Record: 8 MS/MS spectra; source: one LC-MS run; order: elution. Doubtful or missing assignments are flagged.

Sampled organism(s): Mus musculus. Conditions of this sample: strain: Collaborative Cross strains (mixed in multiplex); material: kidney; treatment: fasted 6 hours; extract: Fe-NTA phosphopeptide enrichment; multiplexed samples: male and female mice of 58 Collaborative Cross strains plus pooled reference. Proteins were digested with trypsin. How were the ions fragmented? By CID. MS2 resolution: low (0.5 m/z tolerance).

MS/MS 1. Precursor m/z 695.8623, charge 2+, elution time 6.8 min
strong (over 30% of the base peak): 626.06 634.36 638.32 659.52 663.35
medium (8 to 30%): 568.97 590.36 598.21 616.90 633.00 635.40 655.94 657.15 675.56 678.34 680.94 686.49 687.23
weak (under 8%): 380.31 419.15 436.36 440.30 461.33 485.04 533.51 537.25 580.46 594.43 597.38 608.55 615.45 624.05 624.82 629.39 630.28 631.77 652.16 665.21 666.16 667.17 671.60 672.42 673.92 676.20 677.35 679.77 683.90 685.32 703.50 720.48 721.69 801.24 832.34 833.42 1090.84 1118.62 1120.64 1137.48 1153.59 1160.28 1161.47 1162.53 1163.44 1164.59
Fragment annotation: y4 = 440.30, y5 +P = 537.25, y6 +P = 634.36, y7 +S[Phospho] = 801.24, b1 +[TMTpro]-R = 461.33, b2 +E = 590.36, y7-H3PO4 = 703.50, y8-H3PO4 = 832.34, b3-H3PO4 = 659.52, b8-H3PO4 = 1118.62, y6 iso1 = 635.40, y8-H3PO4 iso1 = 833.42
What it could be:
* [TMTpro]-RES[Phospho]PPPPAR (prob. 0.99)

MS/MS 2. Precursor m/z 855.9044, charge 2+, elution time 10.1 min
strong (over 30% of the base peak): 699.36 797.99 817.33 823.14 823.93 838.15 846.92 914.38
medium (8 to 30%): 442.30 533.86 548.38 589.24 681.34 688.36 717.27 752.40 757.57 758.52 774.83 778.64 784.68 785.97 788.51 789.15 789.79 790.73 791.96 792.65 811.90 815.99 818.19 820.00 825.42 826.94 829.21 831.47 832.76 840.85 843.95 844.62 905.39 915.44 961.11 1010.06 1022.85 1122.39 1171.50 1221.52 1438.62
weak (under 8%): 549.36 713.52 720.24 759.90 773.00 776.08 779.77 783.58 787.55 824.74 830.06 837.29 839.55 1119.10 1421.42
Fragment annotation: y5 = 589.24, y6 +V = 688.36, y7 +E = 817.33, y8 +P = 914.38, b1 +[TMTpro]-H = 442.30, b7 = 1122.39, b8 +V = 1221.52, b10 +AE = 1421.42, y11-H3PO4 = 1171.50, b4-H3PO4 = 699.36, b11-H3PO4 = 1438.62, precursor-H2O^2 = 846.92, y7 iso1 = 818.19, y8 iso1 = 915.44
What it could be:
* [TMTpro]-HTSS[Phospho]PEVVAEDR (prob. 0.85)
* [TMTpro]-HTS[Phospho]SPEVVAEDR (prob. 0.10)
The fragments leave the site open.

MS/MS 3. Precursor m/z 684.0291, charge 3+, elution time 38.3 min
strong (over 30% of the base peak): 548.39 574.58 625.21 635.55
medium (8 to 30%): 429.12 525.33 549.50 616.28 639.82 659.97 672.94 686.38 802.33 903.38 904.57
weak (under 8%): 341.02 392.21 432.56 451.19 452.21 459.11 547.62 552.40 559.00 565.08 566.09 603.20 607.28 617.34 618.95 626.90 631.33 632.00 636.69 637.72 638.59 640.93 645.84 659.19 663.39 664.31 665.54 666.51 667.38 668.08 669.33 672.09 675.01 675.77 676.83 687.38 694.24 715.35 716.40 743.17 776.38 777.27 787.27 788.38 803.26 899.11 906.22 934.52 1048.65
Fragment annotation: y1 +K[TMTpro] = 451.19, y2 +P = 548.39, y3 +S[Phospho] = 715.35, y4 +S = 802.33, y5 +T = 903.38, b1 +[TMTpro]-S = 392.21, b4 +PSS = 663.39, b5 +L = 776.38, b7 +SA = 934.52, b8 +N = 1048.65, b9^2 +V = 574.58, b10^2 +T = 625.21, y6-H3PO4 = 904.57, b10-H2O^2 or b10-NH3^2 = 616.28, b4 iso1 = 664.31, y3 iso1 = 716.40, y4 iso1 = 803.26
What it could be:
* [TMTpro]-SPSSLSANVTSS[Phospho]PK[TMTpro] (prob. 0.75)
* [TMTpro]-SPSSLSANVTS[Phospho]SPK[TMTpro] (prob. 0.20)
The fragments leave the site open.

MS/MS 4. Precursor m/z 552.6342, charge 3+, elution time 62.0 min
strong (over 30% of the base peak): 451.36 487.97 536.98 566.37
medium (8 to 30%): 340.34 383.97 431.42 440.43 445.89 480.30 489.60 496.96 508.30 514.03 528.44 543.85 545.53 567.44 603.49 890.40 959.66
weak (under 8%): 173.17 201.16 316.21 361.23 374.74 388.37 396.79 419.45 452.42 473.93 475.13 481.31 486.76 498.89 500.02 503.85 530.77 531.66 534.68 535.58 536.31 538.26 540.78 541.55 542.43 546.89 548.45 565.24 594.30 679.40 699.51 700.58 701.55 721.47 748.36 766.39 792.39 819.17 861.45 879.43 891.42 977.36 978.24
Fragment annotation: y1 +K[TMTpro] = 451.36, y2 +D = 566.37, y3 +L = 679.40, y3^2 = 340.34, y4 +S = 766.39, y4^2 = 383.97, y5^2 +A = 419.45, b5 = 890.40, b5^2 = 445.89, b6 +S = 977.36, b6^2 = 489.60, b8^2 +LD = 603.49, y2-H2O = 548.45, b4-H3PO4 = 721.47, b4-H3PO4^2 = 361.23, b5-H3PO4 = 792.39, b5-H3PO4^2 = 396.79, b6-H3PO4 = 879.43, b6-H3PO4^2 = 440.43, b6-H2O^2 = 480.30, b7-H3PO4^2 = 496.96, b7-H2O^2 = 536.98, y1 iso1 = 452.42, y2 iso1 = 567.44, b5 iso1 = 891.42, b6 iso1 = 978.24
What it could be:
* [TMTpro]-ALS[Phospho]YASLDK[TMTpro] (prob. 0.99)

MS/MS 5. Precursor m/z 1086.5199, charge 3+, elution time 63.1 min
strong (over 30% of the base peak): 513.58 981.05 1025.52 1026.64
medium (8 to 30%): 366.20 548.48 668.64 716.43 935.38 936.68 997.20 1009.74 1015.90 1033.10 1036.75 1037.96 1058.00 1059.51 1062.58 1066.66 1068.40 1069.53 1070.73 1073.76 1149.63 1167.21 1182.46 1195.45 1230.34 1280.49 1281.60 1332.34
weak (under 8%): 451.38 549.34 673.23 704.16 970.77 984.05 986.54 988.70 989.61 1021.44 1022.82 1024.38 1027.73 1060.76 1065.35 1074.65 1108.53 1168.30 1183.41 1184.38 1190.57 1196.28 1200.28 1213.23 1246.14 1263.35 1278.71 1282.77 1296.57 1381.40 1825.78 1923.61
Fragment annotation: y1 +K[TMTpro] = 451.38, y2 +P = 548.48, y4 +PA = 716.43, y7 +PPD = 1025.52, y7^2 = 513.58, y11^2 = 668.64, y12^2 +A = 704.16, y23^2 = 1195.45, y24^2 +T = 1246.14, y9-H2O = 1149.63, b11-H3PO4 = 986.54, b13-H2O = 1280.49, b22-H3PO4^2 = 997.20, b24-H3PO4^2 = 1068.40, b22-H2O^2 or y19^2 = 1036.75, y2 iso1 = 549.34, y7 iso1 = 1026.64, b13-H2O iso1 = 1281.60
What it could be:
* [Acetyl]-S[Phospho]EAGEATTGGTTLPQAAADAPAAAPPDPAPK[TMTpro] (prob. 0.55)
* [Acetyl]-SEAGEAT[Phospho]TGGTTLPQAAADAPAAAPPDPAPK[TMTpro] (prob. 0.20)
* [Acetyl]-SEAGEATT[Phospho]GGTTLPQAAADAPAAAPPDPAPK[TMTpro] (prob. 0.10)
The fragments leave the site open.

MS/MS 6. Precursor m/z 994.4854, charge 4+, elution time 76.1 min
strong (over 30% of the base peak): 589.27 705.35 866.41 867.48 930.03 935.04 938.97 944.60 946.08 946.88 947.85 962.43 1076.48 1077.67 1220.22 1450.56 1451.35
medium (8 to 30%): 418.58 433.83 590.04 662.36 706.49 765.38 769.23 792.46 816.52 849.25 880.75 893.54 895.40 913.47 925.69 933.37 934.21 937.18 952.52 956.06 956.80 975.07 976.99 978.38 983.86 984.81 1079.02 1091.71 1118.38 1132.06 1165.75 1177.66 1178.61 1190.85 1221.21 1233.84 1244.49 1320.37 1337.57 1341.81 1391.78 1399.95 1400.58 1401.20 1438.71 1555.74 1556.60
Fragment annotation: y6 = 769.23, y7 +P = 866.41, y7^2 = 433.83, y9 +PI = 1076.48, y15^2 = 895.40, y23^2 = 1399.95, b4 = 705.35, b5 +S = 792.46, b6 +T = 893.54, b9 +GNL = 1177.66, b10 +C[Carbamidomethyl] = 1337.57, b11 +T = 1438.71, b19^2 = 1220.22, b23^2 = 1450.56, b25^2 +PI = 1555.74, y8-NH3 = 962.43, b23-H3PO4^2 = 1401.20, b9^2 or b3-NH3 = 589.27, b4 iso1 = 706.49, y7 iso1 = 867.48, y9 iso1 = 1077.67, b9 iso1 = 1178.61
What it could be:
* [TMTpro]-ITSVSTGNLC[Carbamidomethyl]TEEQS[Phospho]PPPRPEAYPIPTQTYTR (prob. 0.80)

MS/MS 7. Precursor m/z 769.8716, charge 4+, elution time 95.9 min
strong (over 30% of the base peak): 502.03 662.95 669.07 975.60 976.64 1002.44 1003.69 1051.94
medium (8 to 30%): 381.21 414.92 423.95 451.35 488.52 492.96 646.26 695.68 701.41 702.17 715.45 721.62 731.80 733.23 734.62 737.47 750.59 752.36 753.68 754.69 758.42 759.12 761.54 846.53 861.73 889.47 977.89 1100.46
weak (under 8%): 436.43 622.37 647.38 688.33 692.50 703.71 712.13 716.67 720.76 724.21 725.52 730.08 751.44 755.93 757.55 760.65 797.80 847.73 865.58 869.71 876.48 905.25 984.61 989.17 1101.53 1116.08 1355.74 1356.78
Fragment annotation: y9 = 1002.44, y9^2 = 502.03, y12^2 +TS[Phospho]I = 692.50, y16^2 = 861.73, y20^2 = 1051.94, y21^2 +E = 1116.08, b3 +[TMTpro]-LLD = 646.26, b4 +S = 733.23, b5 +L = 846.53, b5^2 = 423.95, b6 +E = 975.60, b6^2 = 488.52, b10 = 1355.74, y7-H2O = 758.42, b4-H2O = 715.45, b17-H3PO4^2 = 989.17, b6 iso1 = 976.64
What it could be:
* [TMTpro]-LLDSLEPPGEPGPSTS[Phospho]IPENDTVDGR (prob. 0.45)
* [TMTpro]-LLDSLEPPGEPGPS[Phospho]TSIPENDTVDGR (prob. 0.25)
* [TMTpro]-LLDSLEPPGEPGPST[Phospho]SIPENDTVDGR (prob. 0.20)
The fragments leave the site open.

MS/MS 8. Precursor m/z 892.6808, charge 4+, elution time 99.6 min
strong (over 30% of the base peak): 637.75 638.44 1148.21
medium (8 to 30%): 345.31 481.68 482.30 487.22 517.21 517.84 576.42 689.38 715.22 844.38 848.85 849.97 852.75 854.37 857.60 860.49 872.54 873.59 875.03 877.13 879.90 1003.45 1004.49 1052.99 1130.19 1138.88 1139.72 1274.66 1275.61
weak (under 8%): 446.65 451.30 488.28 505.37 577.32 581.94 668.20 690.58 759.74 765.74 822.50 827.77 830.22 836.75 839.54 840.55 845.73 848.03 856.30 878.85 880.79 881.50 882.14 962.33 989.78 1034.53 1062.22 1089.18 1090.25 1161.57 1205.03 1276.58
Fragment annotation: y5 = 487.22, y6 +T[Phospho] = 668.20, y8 +ST = 856.30, y9 +F = 1003.45, y12^2 +GTL = 637.75, b2 +[TMTpro]-TV = 505.37, b3 +A = 576.42, b4 +I = 689.38, b9 = 1161.57, b6-H2O = 873.59, y12 or b10 = 1274.66, y5 iso1 = 488.28, b3 iso1 = 577.32, b4 iso1 = 690.58
What it could be:
* [TMTpro]-TVAISDAAQLPQDYC[Carbamidomethyl]TTPGGTLFSTT[Phospho]PGGTR (prob. 0.75)